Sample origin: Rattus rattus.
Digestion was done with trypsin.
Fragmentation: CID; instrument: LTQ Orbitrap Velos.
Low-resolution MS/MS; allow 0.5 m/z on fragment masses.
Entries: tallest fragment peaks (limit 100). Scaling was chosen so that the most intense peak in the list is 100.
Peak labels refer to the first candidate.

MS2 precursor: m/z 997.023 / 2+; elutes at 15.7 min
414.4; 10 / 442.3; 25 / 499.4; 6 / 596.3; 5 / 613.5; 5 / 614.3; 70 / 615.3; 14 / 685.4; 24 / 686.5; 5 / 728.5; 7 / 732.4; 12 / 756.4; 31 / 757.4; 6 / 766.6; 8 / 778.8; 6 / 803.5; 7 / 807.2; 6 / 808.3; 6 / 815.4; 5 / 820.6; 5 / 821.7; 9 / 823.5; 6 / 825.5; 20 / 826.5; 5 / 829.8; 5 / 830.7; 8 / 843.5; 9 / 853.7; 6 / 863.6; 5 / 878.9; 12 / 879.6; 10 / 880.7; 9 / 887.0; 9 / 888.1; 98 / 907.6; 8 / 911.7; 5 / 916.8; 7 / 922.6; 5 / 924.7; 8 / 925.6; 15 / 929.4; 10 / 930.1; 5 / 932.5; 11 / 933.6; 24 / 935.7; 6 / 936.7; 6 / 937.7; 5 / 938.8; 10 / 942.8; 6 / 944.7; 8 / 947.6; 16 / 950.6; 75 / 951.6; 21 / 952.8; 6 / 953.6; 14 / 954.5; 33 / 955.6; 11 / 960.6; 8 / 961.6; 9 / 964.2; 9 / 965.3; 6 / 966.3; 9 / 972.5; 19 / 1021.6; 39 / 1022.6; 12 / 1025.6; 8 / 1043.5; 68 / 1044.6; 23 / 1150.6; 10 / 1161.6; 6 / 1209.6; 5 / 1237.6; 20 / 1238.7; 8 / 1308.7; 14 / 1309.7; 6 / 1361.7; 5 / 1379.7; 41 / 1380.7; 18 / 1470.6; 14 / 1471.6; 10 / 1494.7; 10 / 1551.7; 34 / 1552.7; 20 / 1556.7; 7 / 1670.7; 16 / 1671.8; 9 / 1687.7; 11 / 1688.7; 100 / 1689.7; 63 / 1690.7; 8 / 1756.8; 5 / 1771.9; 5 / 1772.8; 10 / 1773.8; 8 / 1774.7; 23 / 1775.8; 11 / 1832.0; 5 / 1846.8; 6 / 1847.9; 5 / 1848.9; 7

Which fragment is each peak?
a1 414.4, b1 442.3, b2 499.4, b3-H2O 596.3, b3 614.3, b3 isotope 615.3, b4 685.4, b4 isotope 686.5, a5 728.5, b5 756.4, b5 isotope 757.4, y4 766.6, a6 815.4, b6-H2O 825.5, b6-H2O isotope 826.5, b6 843.5, b12++ 888.1, y6-H2O 932.5, y6-NH3 933.6, y6 950.6, y6 isotope 951.6, b7-H2O 954.5, b7-H2O isotope 955.6, b7 972.5, y7 1021.6, y7 isotope 1022.6, b8-H2O 1025.6, b8 1043.5, b8 isotope 1044.6, y8 1150.6, b10-H2O 1209.6, y9 1237.6, y9 isotope 1238.7, y10 1308.7, y10 isotope 1309.7, y11-H2O 1361.7, y11 1379.7, y11 isotope 1380.7, y12 1494.7, y13 1551.7, y13 isotope 1552.7, b12-H2O 1756.8

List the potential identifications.
(itraq8)-HGDAASEAPSK(itraq8)DTV - firm, 99%

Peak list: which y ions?
y4, y6, y7, y8, y9, y10, y11, y12 and y13.

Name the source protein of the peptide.
Chromogranin-A (Chga, P10354, Rattus norvegicus), residues 132 to 145.

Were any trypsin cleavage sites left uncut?
1 skipped, after K11.